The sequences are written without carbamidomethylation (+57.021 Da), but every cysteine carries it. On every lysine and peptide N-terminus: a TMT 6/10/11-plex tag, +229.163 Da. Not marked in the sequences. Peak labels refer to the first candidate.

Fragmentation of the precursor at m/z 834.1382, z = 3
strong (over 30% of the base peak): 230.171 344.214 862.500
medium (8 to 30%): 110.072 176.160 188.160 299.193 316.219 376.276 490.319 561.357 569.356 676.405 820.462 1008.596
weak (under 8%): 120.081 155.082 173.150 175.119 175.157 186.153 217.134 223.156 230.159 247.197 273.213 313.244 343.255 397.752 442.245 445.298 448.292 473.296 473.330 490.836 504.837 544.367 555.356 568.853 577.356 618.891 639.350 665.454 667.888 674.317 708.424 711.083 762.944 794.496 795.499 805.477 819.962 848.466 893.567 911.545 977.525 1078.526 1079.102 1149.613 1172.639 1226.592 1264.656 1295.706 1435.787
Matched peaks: 376.28 -> y1 +K; 490.32 -> y2 +N; 561.36 -> y3 +A; 708.42 -> y4 +F; 805.48 -> y5 +P; 862.50 -> y6 +G; 977.53 -> y7 +D; 1149.61 -> y9 +AT; 1079.10 -> y16++; 344.21 -> b1 +N; 448.29 -> b4++ +PPK; 504.84 -> b5++ +L; 569.36 -> b6++ +E; 618.89 -> b7++ +V; 676.41 -> b8++ +D; 819.96 -> b11++ +ATD; 848.47 -> b12++ +G; 473.30 -> y2-NH3; 667.89 -> b8-NH3++; 316.22 -> a1; 155.08 -> GP internal; 665.45 -> PPKL internal; 794.50 -> PPKLE internal; 893.57 -> PPKLEV internal; 911.55 -> PKLEVD internal; 120.08 -> imm(F); 230.17 -> cleaved tag; 820.46 -> b11++ isotope
Candidate peptides:
  NPPKLEVDATDGPFANK, 99%
Formula: C104[13C]12H185N24[15N]3O33
Monoisotopic mass: 2499.3942 Da
Precursor error: -0.6 ppm
Backbone bonds with an ion: 13 of 16
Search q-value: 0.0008
Protein: Myomegalin (Pde4dip, Q80YT7)
Position in protein: 2037-2053
Neutral mass: 2499.393 Da

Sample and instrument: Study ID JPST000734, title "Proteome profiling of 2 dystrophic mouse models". The sample originates from Mus musculus. Recorded for this sample: strain: C57BL/6 background; material: tibialis anterior muscle; health: mixed: healthy and Duchenne muscular dystrophy models; time: 80 weeks of age; multiplexed genotypes: wild type, mdx, mdx52 (3 mice each); fraction: IEF fraction 59. Digestion was done with trypsin. Acquisition details: instrument Q Exactive, fragmentation HCD.